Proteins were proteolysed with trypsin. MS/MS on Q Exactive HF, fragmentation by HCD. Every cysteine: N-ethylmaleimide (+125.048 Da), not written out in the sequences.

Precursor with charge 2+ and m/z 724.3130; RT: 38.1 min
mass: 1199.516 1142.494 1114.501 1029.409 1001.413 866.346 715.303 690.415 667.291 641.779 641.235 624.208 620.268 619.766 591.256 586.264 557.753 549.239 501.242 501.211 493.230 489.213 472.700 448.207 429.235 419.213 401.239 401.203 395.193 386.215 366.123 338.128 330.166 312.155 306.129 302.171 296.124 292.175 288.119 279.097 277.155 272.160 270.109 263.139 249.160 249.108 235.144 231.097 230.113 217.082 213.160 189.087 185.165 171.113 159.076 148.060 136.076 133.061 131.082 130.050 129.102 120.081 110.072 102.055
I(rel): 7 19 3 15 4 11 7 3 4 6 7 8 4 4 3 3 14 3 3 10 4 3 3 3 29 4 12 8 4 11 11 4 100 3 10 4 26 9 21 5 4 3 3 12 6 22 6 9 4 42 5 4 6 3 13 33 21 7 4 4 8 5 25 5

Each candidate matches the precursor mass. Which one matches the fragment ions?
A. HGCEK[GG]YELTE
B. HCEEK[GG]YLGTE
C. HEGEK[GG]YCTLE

Answer: B

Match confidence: secure, 99%
Matched peaks: 148.060 -> y1+, 249.108 -> y2+, 306.129 -> y3+, 419.213 -> y4+, 366.123 -> b2+, 624.208 -> b4+, 866.346 -> b5+, 1029.409 -> b6+, 1142.494 -> b7+, 1199.516 -> b8+, 130.050 -> y1-H2O+, 231.097 -> y2-H2O+, 288.119 -> y3-H2O+, 401.203 -> y4-H2O+, 591.256 -> b8-H2O++, 641.779 -> b9-H2O++, 338.128 -> a2+, 1001.413 -> a6+, 1114.501 -> a7+, 715.303 -> precursor-H2O++, 272.160 -> LGT internal, 102.055 -> imm(E), 110.072 -> imm(H), 136.076 -> imm(Y)